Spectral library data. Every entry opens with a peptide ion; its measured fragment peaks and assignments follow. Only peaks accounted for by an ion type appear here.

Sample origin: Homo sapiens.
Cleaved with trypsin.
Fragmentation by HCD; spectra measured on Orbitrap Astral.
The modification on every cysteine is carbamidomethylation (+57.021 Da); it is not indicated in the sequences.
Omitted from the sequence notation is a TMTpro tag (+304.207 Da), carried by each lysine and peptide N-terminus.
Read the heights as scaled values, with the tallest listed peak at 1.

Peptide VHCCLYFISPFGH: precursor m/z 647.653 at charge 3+
[110.071] 0.41 = immonium H; [120.080] 0.32 = immonium F; [136.075] 0.16 = immonium Y; [156.076] 0.93 = y1+; [195.087] 0.12 = y2-H2O+;
[213.097] 0.89 = y2+; [271.174] 0.17 = b2++; [277.156] 0.10 = int LY; [302.148] 0.14 = int PFG; [305.214] 0.15 = cleaved tag;
[311.140] 0.09 = int YF; [321.067] 0.12 = int CC; [351.190] 0.45 = b3++; [360.165] 0.31 = y3+; [376.285] 0.07 = a1+;
[404.283] 0.27 = b1+; [431.203] 1.00 = b4++; [457.217] 0.52 = y4+; [487.746] 0.27 = b5++; [513.343] 0.15 = a2+;
[541.342] 0.57 = b2+; [544.248] 0.33 = y5+; [569.277] 0.44 = b6++; [642.807] 0.14 = b7++; [701.375] 0.10 = b3+;
[804.404] 0.12 = y7+
Confidence in the match: confident

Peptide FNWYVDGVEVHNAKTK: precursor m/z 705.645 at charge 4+
[110.071] 0.88 = immonium H; [136.076] 1.00 = immonium Y; [159.092] 0.69 = immonium W; [272.123] 0.21 = int VDG; [305.215] 0.22 = cleaved tag;
[451.322] 0.42 = y1+; [452.287] 0.25 = b1+; [512.313] 0.21 = y8+++; [528.361] 0.27 = y4++; [538.330] 0.24 = a2+;
[566.326] 0.58 = b2+; [585.375] 0.44 = y5++; [724.405] 0.28 = a3+; [752.408] 0.99 = b3+; [903.516] 0.30 = y11++;
[915.462] 0.57 = b4+; [1014.537] 0.22 = b5+; [1186.587] 0.37 = b7+
Confidence in the match: confident

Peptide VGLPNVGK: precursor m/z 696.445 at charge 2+
[212.102] 0.11 = int PN; [305.213] 0.17 = cleaved tag; [376.287] 0.23 = a1+; [404.282] 0.38 = b1+; [409.754] 0.06 = y5++;
[451.320] 0.19 = y1+; [461.303] 0.66 = b2+; [508.339] 0.39 = y2+; [546.394] 0.27 = a3+; [574.388] 0.49 = b3+;
[607.411] 0.10 = y3+; [721.450] 0.13 = y4+; [785.478] 0.12 = b5+; [818.504] 1.00 = y5+; [856.555] 0.08 = a6+;
[884.558] 0.12 = b6+; [931.580] 0.08 = y6+; [988.622] 0.13 = y7+
Confidence in the match: confident

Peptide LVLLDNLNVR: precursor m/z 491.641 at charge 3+
[274.185] 0.10 = y2+; [305.213] 0.36 = cleaved tag; [308.180] 0.12 = y5++; [418.295] 0.85 = b1+; [485.967] 0.20 = precursor-NH3+++;
[489.368] 0.18 = a2+; [517.365] 0.99 = b2+; [598.327] 0.10 = y5-NH3+; [615.354] 0.43 = y5+; [630.448] 0.76 = b3+;
[730.386] 1.00 = y6+; [843.467] 0.45 = y7+; [956.552] 0.16 = y8+
Confidence in the match: confident